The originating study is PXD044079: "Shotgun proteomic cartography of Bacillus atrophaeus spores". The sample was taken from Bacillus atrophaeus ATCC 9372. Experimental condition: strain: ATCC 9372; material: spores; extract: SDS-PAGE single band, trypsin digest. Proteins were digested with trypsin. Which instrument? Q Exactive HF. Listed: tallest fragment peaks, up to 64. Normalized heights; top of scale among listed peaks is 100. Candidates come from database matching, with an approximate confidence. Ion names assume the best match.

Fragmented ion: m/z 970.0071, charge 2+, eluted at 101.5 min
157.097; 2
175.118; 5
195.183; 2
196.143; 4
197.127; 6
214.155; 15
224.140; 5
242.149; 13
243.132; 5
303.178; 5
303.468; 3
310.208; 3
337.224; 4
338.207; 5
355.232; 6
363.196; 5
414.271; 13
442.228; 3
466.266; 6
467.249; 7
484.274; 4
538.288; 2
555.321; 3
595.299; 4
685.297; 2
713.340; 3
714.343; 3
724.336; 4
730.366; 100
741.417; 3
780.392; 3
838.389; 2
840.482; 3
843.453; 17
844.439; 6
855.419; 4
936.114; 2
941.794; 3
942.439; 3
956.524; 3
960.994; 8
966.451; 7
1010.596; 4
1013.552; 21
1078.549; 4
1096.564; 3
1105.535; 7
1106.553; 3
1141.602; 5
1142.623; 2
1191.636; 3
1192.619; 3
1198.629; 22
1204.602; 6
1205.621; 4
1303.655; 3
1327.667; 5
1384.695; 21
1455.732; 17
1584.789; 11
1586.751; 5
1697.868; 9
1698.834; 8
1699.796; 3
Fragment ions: 730.366 (y7); 1198.629 (y12); 1013.552 (y10); 1384.695 (y14); 1455.732 (y15); 843.453 (y8); 214.155 (a2); 242.149 (b2); 1584.789 (y16); 1697.868 (y17); 960.994 (parent-H2O++); 467.249 (b4-NH3); 966.451 (b10-NH3); 466.266 (b4-H2O); 355.232 (b3); 1327.667 (y13); 175.118 (y1); 338.207 (b3-NH3); 303.178 (y3); 243.132 (internal-IE); 1141.602 (y11); 224.140 (b2-H2O); 595.299 (b6-NH3); 484.274 (b4); 337.224 (b3-H2O); 1078.549 (b11-H2O); 1096.564 (b11); 555.321 (b5); 956.524 (y9); 1191.636 (b12-H2O); 780.392 (b8-H2O); 1192.619 (b12-NH3); 713.340 (y7-NH3); 538.288 (b5-NH3)
Potential peptides:
- QIIEAGEGQGLIPC(+57.02)GLGAR | secure
PTMs: carbamidomethylation on C14
Chemical formula: C82H139N25O27S
Calculated monoisotopic mass: 1937.9993 Da
Error: +0.2 ppm
Matched intensity: 75%
Bonds covered: 13 of 18
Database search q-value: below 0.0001
Taxon: Bacillus atrophaeus
Measured neutral mass: 1938.000 Da
Stretches of unproven order: Q1-I2, P13-L16, G17-A18